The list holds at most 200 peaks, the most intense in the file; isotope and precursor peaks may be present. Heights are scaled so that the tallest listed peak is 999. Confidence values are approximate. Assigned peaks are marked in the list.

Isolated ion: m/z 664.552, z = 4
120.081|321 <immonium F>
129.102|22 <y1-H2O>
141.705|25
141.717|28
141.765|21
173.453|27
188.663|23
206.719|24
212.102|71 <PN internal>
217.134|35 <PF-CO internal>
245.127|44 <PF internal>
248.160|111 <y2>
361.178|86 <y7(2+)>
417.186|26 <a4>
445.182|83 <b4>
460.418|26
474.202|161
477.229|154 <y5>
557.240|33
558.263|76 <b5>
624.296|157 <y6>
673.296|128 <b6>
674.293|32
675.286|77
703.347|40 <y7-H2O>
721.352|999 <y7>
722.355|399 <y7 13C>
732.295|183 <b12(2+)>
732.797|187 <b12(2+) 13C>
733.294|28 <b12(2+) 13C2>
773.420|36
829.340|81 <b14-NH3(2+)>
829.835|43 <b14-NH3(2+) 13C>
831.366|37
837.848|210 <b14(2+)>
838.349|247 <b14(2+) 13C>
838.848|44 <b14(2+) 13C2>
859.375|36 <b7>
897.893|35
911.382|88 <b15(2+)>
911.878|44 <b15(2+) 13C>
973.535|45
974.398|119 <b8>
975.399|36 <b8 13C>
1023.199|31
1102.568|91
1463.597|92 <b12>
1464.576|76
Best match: GSYHLDWDKMDDPNFIPFGGDTK
Confidence: 99%
Lower-ranked matches: none in contention
Modifications: none
Explained intensity: 83%
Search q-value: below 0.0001
From protein: Transforming acidic coiled-coil-containing protein 3 (TACC3, Q9Y6A5)

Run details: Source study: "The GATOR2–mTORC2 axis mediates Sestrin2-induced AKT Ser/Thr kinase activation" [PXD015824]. Source species: Homo sapiens. Digestion enzyme: trypsin. Note that the data were acquired on Orbitrap Fusion with HCD fragmentation.